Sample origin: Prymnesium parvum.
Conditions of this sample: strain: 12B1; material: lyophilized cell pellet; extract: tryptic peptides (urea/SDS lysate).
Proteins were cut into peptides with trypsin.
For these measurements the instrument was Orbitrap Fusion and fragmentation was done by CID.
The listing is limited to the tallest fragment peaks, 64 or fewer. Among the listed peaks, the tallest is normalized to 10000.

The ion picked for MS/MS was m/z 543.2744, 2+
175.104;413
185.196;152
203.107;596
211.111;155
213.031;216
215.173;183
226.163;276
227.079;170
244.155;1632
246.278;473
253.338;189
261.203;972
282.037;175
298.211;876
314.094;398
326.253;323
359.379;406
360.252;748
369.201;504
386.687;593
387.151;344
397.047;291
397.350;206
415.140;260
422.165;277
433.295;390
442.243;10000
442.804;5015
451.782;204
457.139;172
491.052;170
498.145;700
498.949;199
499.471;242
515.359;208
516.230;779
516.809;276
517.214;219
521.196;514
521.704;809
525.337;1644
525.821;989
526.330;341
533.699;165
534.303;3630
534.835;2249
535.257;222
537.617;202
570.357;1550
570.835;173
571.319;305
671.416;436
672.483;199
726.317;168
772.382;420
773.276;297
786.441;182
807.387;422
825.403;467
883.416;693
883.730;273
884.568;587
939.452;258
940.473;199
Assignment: DSPDTPIVNK
Reliability: firm
Modifications: none
Formula: C46H76N12O18
Theoretical neutral mass: 1084.5401 Da
Error: -5.3 ppm
Matched intensity: 30%
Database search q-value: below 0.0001
Precursor neutral mass: 1084.534 Da
Peak identities:
a4: 387.151
b4: 415.140
y8^2: 442.243
y5: 570.357
y6: 671.416
b7: 726.317
y7: 786.441
b8-18: 807.387
b8: 825.403
b9: 939.452